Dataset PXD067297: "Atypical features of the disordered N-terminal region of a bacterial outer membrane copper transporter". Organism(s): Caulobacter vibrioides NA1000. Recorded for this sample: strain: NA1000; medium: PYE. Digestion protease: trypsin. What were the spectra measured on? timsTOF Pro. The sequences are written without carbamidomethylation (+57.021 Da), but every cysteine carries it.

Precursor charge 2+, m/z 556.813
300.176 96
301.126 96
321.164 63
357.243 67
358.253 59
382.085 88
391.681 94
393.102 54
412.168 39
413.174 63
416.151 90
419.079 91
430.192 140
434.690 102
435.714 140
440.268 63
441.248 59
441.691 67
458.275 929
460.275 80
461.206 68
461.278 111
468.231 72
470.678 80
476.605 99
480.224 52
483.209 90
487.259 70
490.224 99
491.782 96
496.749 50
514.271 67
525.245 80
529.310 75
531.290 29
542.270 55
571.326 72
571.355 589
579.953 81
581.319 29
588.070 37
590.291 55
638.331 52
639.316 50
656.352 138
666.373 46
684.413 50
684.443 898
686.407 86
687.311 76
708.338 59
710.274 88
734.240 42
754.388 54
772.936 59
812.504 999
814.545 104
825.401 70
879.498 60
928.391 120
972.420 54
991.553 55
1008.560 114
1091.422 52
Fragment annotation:
m/z 301.126: b2
m/z 412.168: b3-17
m/z 440.268: y4-18
m/z 441.248: y4-17
m/z 458.275: y4
m/z 525.245: b4-17
m/z 542.270: b4
m/z 571.355: y5
m/z 638.331: b5-17
m/z 684.443: y6
m/z 812.504: y7
Call: NWQIIPSVR
Conf.: 99%
Lower-ranked matches: n/a
Modified residues: none; Source protein: TonB-dependent outer membrane receptor (CCNA_01155, A0A0H3C8S1); Location: 636-644; Organism: Caulobacter vibrioides; Measured neutral mass: 1111.611 Da; Order not shown by the fragments: N1-W2, P6-R9